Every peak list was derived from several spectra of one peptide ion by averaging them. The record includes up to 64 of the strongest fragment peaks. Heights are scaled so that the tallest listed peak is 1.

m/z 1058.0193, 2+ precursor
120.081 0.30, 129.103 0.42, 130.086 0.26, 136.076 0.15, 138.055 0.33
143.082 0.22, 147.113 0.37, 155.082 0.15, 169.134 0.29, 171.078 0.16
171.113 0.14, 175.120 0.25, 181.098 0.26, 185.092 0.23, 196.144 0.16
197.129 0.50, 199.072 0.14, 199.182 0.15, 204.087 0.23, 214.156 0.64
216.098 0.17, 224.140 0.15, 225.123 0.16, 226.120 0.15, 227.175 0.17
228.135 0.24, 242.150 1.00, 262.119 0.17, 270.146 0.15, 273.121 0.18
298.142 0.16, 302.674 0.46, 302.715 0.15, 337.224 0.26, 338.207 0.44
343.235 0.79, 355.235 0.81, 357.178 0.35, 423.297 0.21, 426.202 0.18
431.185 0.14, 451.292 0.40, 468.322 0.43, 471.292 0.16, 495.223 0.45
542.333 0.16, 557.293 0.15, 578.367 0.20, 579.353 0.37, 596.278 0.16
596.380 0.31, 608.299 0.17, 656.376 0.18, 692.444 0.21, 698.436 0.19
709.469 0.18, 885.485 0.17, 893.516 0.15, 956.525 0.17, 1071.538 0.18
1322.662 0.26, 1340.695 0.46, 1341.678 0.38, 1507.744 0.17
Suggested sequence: QSGAAASTTPTADAGTANAGAPVK
Confidence: 90%
Mods: none; Bond coverage: 11 of 23; Protein match: Cell division coordinator CpoB (cpoB, P45955); Organism: Escherichia coli
Assigned peaks:
120.081 0.30 "n/a", 129.103 0.42 "y1-H2O", 130.086 0.26 "y1-NH3", 136.076 0.15 "n/a", 138.055 0.33 "n/a"
143.082 0.22 "n/a", 147.113 0.37 "y1", 155.082 0.15 "n/a", 169.134 0.29 "n/a", 171.078 0.16 "n/a"
171.113 0.14 "n/a", 175.120 0.25 "n/a", 181.098 0.26 "n/a", 185.092 0.23 "n/a", 196.144 0.16 "n/a"
197.129 0.50 "n/a", 199.072 0.14 "b2-NH3", 199.182 0.15 "n/a", 204.087 0.23 "n/a", 214.156 0.64 "n/a"
216.098 0.17 "b2", 224.140 0.15 "n/a", 225.123 0.16 "n/a", 226.120 0.15 "int GAP", 227.175 0.17 "n/a"
228.135 0.24 "n/a", 242.150 1.00 "n/a", 262.119 0.17 "n/a", 270.146 0.15 "int PTA", 273.121 0.18 "b3"
298.142 0.16 "n/a", 302.674 0.46 "n/a", 302.715 0.15 "n/a", 337.224 0.26 "n/a", 338.207 0.44 "n/a"
343.235 0.79 "y3", 355.235 0.81 "n/a", 357.178 0.35 "n/a", 423.297 0.21 "n/a", 426.202 0.18 "n/a"
431.185 0.14 "n/a", 451.292 0.40 "n/a", 468.322 0.43 "n/a", 471.292 0.16 "y5", 495.223 0.45 "n/a"
542.333 0.16 "y6", 557.293 0.15 "n/a", 578.367 0.20 "n/a", 579.353 0.37 "n/a", 596.278 0.16 "n/a"
596.380 0.31 "n/a", 608.299 0.17 "n/a", 656.376 0.18 "y7", 692.444 0.21 "n/a", 698.436 0.19 "n/a"
709.469 0.18 "n/a", 885.485 0.17 "y10", 893.516 0.15 "n/a", 956.525 0.17 "y11", 1071.538 0.18 "y12"
1322.662 0.26 "y15-H2O", 1340.695 0.46 "y15", 1341.678 0.38 "y15 isotope", 1507.744 0.17 "n/a"

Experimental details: Source organism: Escherichia coli. Fragment ions were generated by HCD.